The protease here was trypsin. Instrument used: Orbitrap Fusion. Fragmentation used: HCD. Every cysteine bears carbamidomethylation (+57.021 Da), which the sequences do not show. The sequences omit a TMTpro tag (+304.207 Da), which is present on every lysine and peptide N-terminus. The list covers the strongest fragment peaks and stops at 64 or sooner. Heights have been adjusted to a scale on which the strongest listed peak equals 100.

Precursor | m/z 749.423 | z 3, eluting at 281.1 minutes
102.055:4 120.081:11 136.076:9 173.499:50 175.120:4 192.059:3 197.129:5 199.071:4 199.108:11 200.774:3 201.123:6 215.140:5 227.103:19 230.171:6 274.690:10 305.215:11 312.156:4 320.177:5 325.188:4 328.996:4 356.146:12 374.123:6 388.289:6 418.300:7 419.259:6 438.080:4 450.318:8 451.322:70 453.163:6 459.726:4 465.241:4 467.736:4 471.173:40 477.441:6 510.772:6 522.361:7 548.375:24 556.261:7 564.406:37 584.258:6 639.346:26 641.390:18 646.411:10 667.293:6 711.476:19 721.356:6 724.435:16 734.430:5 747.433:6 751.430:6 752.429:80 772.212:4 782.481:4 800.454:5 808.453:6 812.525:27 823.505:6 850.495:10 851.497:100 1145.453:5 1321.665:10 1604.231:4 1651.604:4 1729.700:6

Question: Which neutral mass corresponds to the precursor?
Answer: Neutral mass = 3 × (m/z − 1.00728) = 2245.247 Da.

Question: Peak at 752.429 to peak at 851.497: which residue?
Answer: Gap: 99.068 | Match: valine (V) | Residue mass: 99.068

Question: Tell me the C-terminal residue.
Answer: Lysine [K].

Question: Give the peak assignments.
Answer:
ion	m/z
y1	451.322
y2	564.406
y3	711.476
y4	812.525
b1	419.259
b3	639.346
b4	752.429
b5	851.497
b9	1321.665
a4	724.435
a5	823.505
internal VP	197.129
internal PE-CO	199.108
internal IT	215.140
internal PE	227.103
internal PEE	356.146
internal EED	374.123
internal PEED	471.173
internal PEEDI	584.258
imm E	102.055
imm F	120.081
imm Y	136.076
intact tag	305.215

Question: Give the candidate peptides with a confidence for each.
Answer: NYGLVPEEDITFIK (confidence 99%)